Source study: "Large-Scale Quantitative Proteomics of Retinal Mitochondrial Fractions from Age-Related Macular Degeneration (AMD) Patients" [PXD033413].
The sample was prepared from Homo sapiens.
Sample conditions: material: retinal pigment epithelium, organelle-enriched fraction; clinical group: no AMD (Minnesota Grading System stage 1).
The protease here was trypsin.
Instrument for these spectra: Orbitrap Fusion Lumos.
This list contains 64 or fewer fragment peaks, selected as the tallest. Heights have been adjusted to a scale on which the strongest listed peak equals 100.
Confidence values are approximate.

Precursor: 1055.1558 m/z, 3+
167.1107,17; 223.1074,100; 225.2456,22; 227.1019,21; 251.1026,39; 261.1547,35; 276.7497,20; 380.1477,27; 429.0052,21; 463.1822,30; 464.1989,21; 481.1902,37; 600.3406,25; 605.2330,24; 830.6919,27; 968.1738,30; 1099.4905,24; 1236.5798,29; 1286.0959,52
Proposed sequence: SYETLVDFDNHLDDIRNDWTNPEINK
Match confidence: low, 60%
Precursor neutral mass: 3162.446 Da
Fragment annotation: y_2 (261.1547) | y_5 (600.3406) | b_2 (251.1026) | b_3 (380.1477) | b_4 (481.1902) | y_9-NH3 (1099.4905) | b_4-H2O (463.1822) | a_2 (223.1074) | int. PE (227.1019)